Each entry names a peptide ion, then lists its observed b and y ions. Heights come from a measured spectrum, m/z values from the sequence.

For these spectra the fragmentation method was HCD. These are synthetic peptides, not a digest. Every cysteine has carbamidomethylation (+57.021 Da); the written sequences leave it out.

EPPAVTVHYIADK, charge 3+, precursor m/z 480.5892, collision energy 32
147.113:31(y1) 227.103:5(b2) 262.140:19(y2) 333.177:29(y3)
373.695:43(y6^2) 423.229:14(y7^2) 446.261:20(y4) 473.753:36(y8^2)
523.287:47(y9^2) 558.806:52(y10^2) 607.332:100(y11^2) 609.324:49(y5)
746.383:62(y6) 845.452:26(y7) 946.499:55(y8) 1045.568:32(y9)
1116.605:21(y10)

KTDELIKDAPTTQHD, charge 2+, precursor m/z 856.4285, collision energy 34
230.150:4(b2) 271.104:100(y2) 345.177:12(b3) 399.162:12(y3)
474.219:10(b4) 500.210:7(y4) 587.304:18(b5) 698.310:27(y6)
700.388:11(b6) 769.348:17(y7)

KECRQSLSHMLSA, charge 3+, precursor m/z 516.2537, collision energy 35
177.087:28(y2) 290.171:2(y3) 421.212:2(y4) 487.242:3(y9^2)
495.245:10(b8^2) 563.775:100(b9^2) 574.277:2(b4) 629.295:30(b10^2)
645.302:2(y6) 645.308:2(y11^2) 685.837:4(b11^2) 709.829:2(y12^2)
902.451:3(b7) 973.477:2(y9) 989.483:5(b8) 1126.542:1(b9)

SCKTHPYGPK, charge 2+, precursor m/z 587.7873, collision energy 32
147.113:16(y1) 244.166:23(y2) 248.070:61(b2) 301.187:50(y3)
464.250:65(y4) 464.256:65(y8^2) 477.213:16(b4) 544.271:31(y9^2)
561.303:100(y5) 614.271:29(b5) 698.362:29(y6) 799.410:70(y7)
927.505:55(y8) 931.409:10(b8)

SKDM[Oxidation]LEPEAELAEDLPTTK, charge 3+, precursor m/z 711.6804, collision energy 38
147.113:15(y1) 216.134:5(b2) 248.160:19(y2) 349.208:8(y3)
446.261:100(y4) 478.197:3(b4) 509.232:3(b9^2) 559.345:27(y5)
591.281:8(b5) 674.372:14(y6) 720.323:25(b6) 803.415:22(y7)
874.452:36(y8) 946.419:12(b8) 987.536:6(y9) 1017.456:10(b9)
1116.578:3(y10) 1146.498:16(b10)